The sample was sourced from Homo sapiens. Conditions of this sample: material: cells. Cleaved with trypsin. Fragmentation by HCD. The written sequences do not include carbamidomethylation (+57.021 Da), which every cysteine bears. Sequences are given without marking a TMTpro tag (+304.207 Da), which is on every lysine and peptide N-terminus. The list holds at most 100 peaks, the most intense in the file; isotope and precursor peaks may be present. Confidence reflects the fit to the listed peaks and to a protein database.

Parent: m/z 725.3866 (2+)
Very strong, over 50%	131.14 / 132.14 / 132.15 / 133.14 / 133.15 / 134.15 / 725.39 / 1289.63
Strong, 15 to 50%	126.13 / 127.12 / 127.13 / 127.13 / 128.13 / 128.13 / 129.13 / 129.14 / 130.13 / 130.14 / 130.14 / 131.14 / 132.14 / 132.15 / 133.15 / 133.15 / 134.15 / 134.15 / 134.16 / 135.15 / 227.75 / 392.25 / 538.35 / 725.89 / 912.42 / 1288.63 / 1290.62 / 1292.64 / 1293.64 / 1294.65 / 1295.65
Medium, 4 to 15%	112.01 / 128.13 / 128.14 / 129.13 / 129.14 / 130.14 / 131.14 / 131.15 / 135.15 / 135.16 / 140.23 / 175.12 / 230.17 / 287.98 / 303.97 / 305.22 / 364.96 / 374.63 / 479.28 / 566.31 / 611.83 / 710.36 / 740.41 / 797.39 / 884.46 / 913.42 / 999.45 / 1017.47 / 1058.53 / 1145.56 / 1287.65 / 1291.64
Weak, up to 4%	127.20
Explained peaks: 126.13 reporter ion, 127.12 reporter ion, 127.13 reporter ion, 127.13 reporter ion, 128.13 reporter ion, 128.13 reporter ion, 128.13 reporter ion, 128.14 reporter ion, 129.13 reporter ion, 129.13 reporter ion, 129.14 reporter ion, 129.14 reporter ion, 130.13 reporter ion, 130.14 reporter ion, 130.14 reporter ion, 130.14 reporter ion, 131.14 reporter ion, 131.14 reporter ion, 131.14 reporter ion, 131.15 reporter ion, 132.14 reporter ion, 132.14 reporter ion, 132.15 reporter ion, 132.15 reporter ion, 133.14 reporter ion, 133.15 reporter ion, 133.15 reporter ion, 133.15 reporter ion, 134.15 reporter ion, 134.15 reporter ion, 134.15 reporter ion, 134.16 reporter ion, 135.15 reporter ion, 135.15 reporter ion, 135.16 reporter ion, 305.22 intact tag, 392.25 b1+, 479.28 b2+, 538.35 y2+, 566.31 b3+, 710.36 b5+, 725.39 precursor++, 725.89 precursor++ M+1, 740.41 y4+, 797.39 b6+, 884.46 y6+, 912.42 b7+, 913.42 b7+ M+1, 999.45 b8+, 1058.53 y8+
Candidates:
#1 SSSGSSDSK, near certain
Mods: only the fixed ones; Molecular formula: C46[13C]14H102N12[15N]4O24; Monoisotopic mass: 1448.7604 Da; Precursor mass error: -1.2 ppm; Cleavages seen: 7 of 8; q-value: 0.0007; Protein: Histone RNA hairpin-binding protein (SLBP, Q14493); Taxon: Homo sapiens; Precursor neutral mass: 1448.759 Da; Residues the ladder does not order: G4-S5